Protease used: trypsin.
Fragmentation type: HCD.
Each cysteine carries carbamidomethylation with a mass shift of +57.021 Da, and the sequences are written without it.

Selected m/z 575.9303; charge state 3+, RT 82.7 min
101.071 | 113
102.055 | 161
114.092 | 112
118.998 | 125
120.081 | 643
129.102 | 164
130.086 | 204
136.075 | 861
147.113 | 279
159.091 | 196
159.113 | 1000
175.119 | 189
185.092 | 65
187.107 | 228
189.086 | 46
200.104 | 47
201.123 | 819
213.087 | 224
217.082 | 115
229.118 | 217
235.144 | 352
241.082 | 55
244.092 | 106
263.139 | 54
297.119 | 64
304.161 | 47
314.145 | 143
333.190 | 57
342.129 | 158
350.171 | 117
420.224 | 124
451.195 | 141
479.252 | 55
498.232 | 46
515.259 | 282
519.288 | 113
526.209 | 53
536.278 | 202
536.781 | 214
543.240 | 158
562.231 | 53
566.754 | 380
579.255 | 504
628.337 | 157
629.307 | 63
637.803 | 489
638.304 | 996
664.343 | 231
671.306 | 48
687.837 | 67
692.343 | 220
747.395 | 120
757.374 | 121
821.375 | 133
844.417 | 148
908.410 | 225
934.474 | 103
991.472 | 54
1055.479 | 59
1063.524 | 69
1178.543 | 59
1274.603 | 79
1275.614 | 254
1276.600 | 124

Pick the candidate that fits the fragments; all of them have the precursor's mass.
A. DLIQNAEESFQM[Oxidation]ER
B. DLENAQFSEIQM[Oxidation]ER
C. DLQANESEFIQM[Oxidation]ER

Which one? B, DLENAQFSEIQM[Oxidation]ER. b and y ion matches: 5 for A, 10 for B and 8 for C.

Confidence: very strong, 99%
Fragment annotation:
101.071,Imm-Q
102.055,Imm-E
120.081,Imm-F
175.119,y1
201.123,a2
229.118,b2
304.161,y2
314.145,int NAQ
451.195,y3
515.259,y4-CH4SO
526.209,b5-NH3
543.240,b5
562.231,y4-NH3
579.255,y4
628.337,y5-CH4SO
692.343,y5
821.375,y6
844.417,y7-CH4SO
908.410,y7
1055.479,y8
Probable co-eluting peptide: SVYVPDEWEVSREK (3+, m/z 574.95): y1 147.113, b2 187.107, b3 350.171, y4 519.288, y6 747.395, y10 1274.603